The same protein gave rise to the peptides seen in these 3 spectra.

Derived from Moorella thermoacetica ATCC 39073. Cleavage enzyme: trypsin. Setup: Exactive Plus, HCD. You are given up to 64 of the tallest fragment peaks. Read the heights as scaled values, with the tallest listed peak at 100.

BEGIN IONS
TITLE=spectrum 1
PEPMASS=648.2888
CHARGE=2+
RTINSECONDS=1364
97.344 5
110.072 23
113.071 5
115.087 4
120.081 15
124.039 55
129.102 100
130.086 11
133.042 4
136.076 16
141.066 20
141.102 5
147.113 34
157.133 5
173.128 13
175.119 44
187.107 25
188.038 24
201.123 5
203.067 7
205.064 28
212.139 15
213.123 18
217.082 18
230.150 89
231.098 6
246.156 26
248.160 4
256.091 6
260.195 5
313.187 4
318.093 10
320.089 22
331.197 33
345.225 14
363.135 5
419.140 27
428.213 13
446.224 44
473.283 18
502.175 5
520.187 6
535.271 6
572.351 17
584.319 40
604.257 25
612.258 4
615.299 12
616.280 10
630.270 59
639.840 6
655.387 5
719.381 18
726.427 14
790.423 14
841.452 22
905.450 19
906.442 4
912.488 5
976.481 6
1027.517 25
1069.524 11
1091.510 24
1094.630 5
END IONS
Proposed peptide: GM(ox)DADAM(ox)VQVAR (99%)
Assigned peaks: 175.12 = y_1 +R, 246.16 = y_2 +A, 345.23 = y_3 +V, 473.28 = y_4 +Q, 572.35 = y_5 +V, 719.38 = y_6 +M(ox), 790.42 = y_7 +A, 905.45 = y_8 +D, 976.48 = y_9 +A, 1091.51 = y_10 +D, 205.06 = b_2 +GM(ox), 320.09 = b_3 +D, 655.39 = y_6-64, 726.43 = y_7-64, 841.45 = y_8-64, 912.49 = y_9-64, 1027.52 = y_10-64, 141.07 = b_2-64, 256.09 = b_3-64

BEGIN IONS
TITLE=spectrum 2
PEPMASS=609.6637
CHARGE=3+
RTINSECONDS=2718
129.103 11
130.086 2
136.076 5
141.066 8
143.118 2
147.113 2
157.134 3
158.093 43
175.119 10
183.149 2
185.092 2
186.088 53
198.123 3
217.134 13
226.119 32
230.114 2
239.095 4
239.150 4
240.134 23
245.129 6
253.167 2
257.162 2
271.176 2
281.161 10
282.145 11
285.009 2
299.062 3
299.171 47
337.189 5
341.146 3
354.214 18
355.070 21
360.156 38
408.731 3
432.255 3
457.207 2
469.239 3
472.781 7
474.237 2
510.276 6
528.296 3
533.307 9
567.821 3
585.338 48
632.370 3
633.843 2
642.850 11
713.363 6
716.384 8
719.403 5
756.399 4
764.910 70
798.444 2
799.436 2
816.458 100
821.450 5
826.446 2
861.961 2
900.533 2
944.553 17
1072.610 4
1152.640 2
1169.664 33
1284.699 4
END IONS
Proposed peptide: NAIPFDPQKPSVTSGIR (99%)
Assigned peaks: 175.12 = y_1 +R, 432.26 = y_4 +SGI, 533.31 = y_5 +T, 632.37 = y_6 +V, 719.40 = y_7 +S, 816.46 = y_8 +P, 408.73 = y_8(2+), 944.55 = y_9 +K, 472.78 = y_9(2+), 1072.61 = y_10 +Q, 1169.66 = y_11 +P, 585.34 = y_11(2+), 1284.70 = y_12 +D, 642.85 = y_12(2+), 716.38 = y_13(2+) +F, 764.91 = y_14(2+) +P, 510.28 = y_14(3+), 821.45 = y_15(2+) +I, 186.09 = b_2 +NA, 299.17 = b_3 +I, 798.44 = y_8-18, 799.44 = y_8-17, 528.30 = y_10-17(2+), 1152.64 = y_11-17, 633.84 = y_12-18(2+), 756.40 = y_14-17(2+), 281.16 = b_3-18, 282.15 = b_3-17, 158.09 = a_2, 271.18 = a_3, 185.09 = int PS, 198.12 = int PQ-28, 217.13 = int PF-28, 226.12 = int PQ, 245.13 = int PF, 257.16 = int QK, 341.15 = int DPQ, 354.21 = int PQK, 360.16 = int PFD, 457.21 = int PFDP, 469.24 = int DPQK, 713.36 = int PFDPQK

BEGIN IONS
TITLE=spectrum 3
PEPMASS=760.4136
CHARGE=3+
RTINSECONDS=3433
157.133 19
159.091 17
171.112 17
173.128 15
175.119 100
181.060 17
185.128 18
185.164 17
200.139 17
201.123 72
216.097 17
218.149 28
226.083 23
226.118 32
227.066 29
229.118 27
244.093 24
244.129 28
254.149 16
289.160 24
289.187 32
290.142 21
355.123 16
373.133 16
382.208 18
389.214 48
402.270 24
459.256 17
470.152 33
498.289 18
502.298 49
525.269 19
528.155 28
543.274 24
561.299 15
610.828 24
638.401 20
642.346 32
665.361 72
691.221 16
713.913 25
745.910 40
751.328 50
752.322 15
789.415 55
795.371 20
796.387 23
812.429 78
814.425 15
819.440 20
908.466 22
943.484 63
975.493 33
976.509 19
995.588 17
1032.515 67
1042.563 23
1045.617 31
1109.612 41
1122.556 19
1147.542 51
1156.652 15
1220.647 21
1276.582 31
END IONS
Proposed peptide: DIDKAVFPGVQGGPLM(ox)HVIAAK (99%)
Assigned peaks: 218.15 = y_2 +AK, 289.19 = y_3 +A, 402.27 = y_4 +I, 638.40 = y_6 +HV, 498.29 = y_9(2+) +PLM(ox), 1109.61 = y_11 +GG, 745.91 = y_15(2+), 819.44 = y_16(2+) +F, 229.12 = b_2 +DI, 543.27 = b_5 +DKA, 642.35 = b_6 +V, 789.42 = b_7 +F, 943.48 = b_9 +PG, 1042.56 = b_10 +V, 200.14 = y_2-18, 1045.62 = y_11-64, 1220.65 = y_12-17, 610.83 = y_12-17(2+), 713.91 = y_15-64(2+), 525.27 = b_5-18, 201.12 = a_2, 254.15 = int PGV, 382.21 = int PGVQ

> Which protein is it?
Serine hydroxymethyltransferase (glyA, Q2RFW7).

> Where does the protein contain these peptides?
DIDKAVFPGVQGGPLMHVIAAK (247-268), NAIPFDPQKPSVTSGIR (343-359), GMDADAMVQVAR (369-380).

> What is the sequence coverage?
51/416 residues (12%).